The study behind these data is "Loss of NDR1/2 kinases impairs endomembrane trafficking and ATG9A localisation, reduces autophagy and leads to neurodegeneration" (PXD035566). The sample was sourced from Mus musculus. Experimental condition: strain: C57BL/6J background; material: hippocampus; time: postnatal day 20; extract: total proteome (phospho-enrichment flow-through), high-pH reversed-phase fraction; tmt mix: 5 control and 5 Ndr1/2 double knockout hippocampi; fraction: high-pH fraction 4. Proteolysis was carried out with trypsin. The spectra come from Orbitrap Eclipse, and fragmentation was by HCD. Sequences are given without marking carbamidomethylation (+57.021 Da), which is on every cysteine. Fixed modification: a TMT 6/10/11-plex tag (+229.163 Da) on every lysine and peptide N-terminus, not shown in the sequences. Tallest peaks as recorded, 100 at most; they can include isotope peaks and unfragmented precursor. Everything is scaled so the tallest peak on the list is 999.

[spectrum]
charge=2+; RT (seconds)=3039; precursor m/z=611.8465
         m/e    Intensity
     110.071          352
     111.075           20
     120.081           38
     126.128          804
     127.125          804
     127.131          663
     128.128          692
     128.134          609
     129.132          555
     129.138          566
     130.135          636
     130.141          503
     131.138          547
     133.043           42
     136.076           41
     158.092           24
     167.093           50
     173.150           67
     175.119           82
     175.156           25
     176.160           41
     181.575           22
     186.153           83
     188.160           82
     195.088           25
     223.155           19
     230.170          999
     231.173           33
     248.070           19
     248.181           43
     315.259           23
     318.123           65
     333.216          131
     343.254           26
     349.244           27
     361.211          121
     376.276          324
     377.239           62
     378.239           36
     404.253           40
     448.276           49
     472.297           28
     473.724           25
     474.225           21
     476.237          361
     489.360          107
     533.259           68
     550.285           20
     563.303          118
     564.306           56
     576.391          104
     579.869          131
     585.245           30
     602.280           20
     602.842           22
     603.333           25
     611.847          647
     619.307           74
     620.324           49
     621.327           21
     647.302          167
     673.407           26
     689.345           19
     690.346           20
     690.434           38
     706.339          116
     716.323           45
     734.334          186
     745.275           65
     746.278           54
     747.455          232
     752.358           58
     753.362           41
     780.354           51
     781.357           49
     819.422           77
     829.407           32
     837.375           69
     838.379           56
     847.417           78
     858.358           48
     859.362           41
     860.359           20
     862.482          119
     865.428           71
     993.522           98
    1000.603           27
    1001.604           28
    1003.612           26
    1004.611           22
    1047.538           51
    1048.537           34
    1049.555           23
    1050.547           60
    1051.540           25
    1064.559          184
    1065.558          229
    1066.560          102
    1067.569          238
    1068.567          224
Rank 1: MDGNSLK
Certainty: 99%
Alternatives: none
Formula: C46[13C]8H93N11[15N]2O16S; Monoisotopic mass: 1221.6793 Da; Backbone bonds with an ion: 6 of 6; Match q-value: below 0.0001; Species: Mus musculus; Measured neutral mass: 1221.678 Da; Residues whose order the peaks leave open: none
Marked peaks:
m/z 230.170: tag ion
m/z 126.128: reporter ion
m/z 127.125: reporter ion
m/z 128.128: reporter ion
m/z 127.131: reporter ion
m/z 611.847: prec^2
m/z 130.135: reporter ion
m/z 128.134: reporter ion
m/z 129.138: reporter ion
m/z 129.132: reporter ion
m/z 131.138: reporter ion
m/z 130.141: reporter ion
m/z 476.237: b2
m/z 376.276: y1
m/z 747.455: y5
m/z 734.334: b5
m/z 647.302: b4
m/z 333.216: a1
m/z 361.211: b1
m/z 862.482: y6
m/z 706.339: a5
m/z 489.360: y2
m/z 576.391: y3
m/z 847.417: b6
m/z 819.422: a6
m/z 619.307: a4
m/z 533.259: b3
m/z 716.323: b5-H2O
m/z 690.434: y4
m/z 231.173: tag ion 13C
m/z 829.407: b6-H2O
m/z 673.407: y4-NH3
m/z 603.333: prec-NH3^2
m/z 602.842: prec-H2O^2